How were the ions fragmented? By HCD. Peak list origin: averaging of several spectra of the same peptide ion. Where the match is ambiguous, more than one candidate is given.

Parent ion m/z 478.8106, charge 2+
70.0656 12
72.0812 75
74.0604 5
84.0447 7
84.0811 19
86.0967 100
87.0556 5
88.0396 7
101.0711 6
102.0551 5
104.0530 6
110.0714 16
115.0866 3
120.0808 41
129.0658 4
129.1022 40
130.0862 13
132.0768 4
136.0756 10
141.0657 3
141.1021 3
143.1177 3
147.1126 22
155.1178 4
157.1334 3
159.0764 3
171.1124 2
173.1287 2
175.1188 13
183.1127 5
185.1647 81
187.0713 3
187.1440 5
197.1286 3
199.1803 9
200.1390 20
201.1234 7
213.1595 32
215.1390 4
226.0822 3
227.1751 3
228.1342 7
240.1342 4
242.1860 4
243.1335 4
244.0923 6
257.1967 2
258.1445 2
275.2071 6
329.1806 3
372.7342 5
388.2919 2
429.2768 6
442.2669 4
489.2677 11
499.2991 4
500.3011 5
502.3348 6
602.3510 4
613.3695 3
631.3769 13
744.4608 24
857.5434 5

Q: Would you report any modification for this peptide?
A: No.

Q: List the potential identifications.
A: VLIENLKK, confident

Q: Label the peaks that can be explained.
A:
immonium V	72.08
immonium E-H2O	84.04
immonium K-NH3	84.08
immonium L/I	86.10
immonium N	87.06
immonium E	102.06
y(1)-H2O	129.10
y(1)-NH3	130.09
y(1)	147.11
a(2)	185.16
internal-LI-CO	199.18
internal-NL-CO	200.14
b(2)	213.16
internal-IE-CO	215.14
internal-EN-H2O	226.08
internal-LI	227.18
internal-NL	228.13
internal-LK	242.19
internal-IE	243.13
internal-EN	244.09
y(2)-H2O	257.20
y(2)	275.21
y(6) 2+	372.73
y(3)	388.29
y(7) 2+	429.28
y(4)	502.33
y(5)-H2O	613.37
y(5)	631.38
y(6)	744.46
y(7)	857.54

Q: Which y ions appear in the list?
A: y1, y2, y3, y4, y5, y6 and y7.

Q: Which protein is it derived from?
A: D-mannonate oxidoreductase (uxuB, P39160), residues 67 to 74.